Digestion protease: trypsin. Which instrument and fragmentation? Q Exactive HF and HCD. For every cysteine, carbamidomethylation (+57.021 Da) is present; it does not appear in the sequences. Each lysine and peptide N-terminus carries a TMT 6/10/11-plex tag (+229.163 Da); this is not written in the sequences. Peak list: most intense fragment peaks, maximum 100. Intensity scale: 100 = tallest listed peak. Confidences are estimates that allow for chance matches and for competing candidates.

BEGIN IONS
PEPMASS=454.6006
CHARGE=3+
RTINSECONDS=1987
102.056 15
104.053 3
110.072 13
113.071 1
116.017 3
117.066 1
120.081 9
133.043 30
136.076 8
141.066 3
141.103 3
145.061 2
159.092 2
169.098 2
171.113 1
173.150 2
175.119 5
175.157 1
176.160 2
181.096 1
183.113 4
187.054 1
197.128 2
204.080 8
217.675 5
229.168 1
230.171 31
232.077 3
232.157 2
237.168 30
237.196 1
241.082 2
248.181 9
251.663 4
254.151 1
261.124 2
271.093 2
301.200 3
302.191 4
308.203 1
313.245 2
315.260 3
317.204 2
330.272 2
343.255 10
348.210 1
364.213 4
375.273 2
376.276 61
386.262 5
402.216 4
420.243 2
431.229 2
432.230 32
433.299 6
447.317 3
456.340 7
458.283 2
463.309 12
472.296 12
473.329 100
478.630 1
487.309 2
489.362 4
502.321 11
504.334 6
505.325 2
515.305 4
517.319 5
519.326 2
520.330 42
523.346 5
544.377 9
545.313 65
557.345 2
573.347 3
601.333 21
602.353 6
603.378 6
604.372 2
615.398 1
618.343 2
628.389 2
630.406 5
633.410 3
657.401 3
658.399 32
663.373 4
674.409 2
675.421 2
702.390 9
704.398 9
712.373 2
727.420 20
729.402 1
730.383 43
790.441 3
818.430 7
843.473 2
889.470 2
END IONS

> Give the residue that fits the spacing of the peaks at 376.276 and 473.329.
The distance between the peaks is 97.053, which fits the residue mass of proline (P), 97.053.

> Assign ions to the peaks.
mz,ion
376.276,y1 +K
473.329,y2 +P
237.168,y2(2+)
704.398,y4 +CA
317.204,b1 +S
432.230,b2 +D
545.313,b3 +L
658.399,b4 +I
818.430,b5 +C
889.470,b6 +A
517.319,a3
630.406,a4
141.103,AP-CO internal
169.098,AP internal
204.080,CA-CO internal
232.077,CA internal
133.043,imm C(cam)
230.171,tag ion

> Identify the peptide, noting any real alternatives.
1. SDLICAPK | 99%

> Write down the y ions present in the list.
y1, y2 and y4.